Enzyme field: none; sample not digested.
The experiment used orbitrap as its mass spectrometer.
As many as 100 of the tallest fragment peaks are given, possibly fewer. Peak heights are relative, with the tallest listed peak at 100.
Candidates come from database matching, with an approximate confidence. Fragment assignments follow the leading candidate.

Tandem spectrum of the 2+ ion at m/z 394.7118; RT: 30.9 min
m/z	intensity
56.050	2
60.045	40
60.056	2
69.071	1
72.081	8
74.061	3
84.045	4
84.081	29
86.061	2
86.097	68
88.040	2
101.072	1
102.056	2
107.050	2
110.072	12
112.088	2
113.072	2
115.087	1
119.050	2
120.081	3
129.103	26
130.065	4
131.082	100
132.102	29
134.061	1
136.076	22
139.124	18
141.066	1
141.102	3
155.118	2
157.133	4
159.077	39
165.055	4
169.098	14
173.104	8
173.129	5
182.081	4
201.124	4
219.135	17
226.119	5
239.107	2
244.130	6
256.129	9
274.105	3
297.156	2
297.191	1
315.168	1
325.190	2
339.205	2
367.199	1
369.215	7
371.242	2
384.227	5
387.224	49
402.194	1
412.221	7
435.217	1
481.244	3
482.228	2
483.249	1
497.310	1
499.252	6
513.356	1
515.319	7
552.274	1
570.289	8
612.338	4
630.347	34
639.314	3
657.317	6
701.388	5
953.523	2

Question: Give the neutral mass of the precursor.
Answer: Subtract 1.00728 from the m/z and multiply the result by 2: 787.409 Da.

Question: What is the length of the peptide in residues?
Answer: 8 amino acid residues.

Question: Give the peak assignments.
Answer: y1 +L 132.10 | y2 +S 219.14 | y4 +PA 387.22 | y5 +K 515.32 | y6 +D 630.35 | y7 +A 701.39 | b2 +SA 159.08 | b3 +D 274.11 | b4 +K 402.19 | b5 +P 499.25 | b6 +A 570.29 | b7 +S 657.32 | y2-H2O 201.12 | y4-H2O 369.22 | y5-H2O 497.31 | y6-H2O 612.34 | b2-H2O 141.07 | b5-H2O 481.24 | b5-NH3 482.23 | b6-H2O 552.27 | b7-H2O 639.31 | a1 60.05 | a2 131.08 | int PA-CO 141.10 | int PA 169.10 | int DK 244.13 | int PAS 256.13 | int KPA 297.19 | int ADK 315.17 | int KPAS 384.23 | int ADKP 412.22 | imm(K-NH3) 84.08 | imm(L/I) 86.10 | imm(D) 88.04

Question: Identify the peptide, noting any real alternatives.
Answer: SADKPASL, 99%

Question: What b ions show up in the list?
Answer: b2, b3, b4, b5, b6 and b7.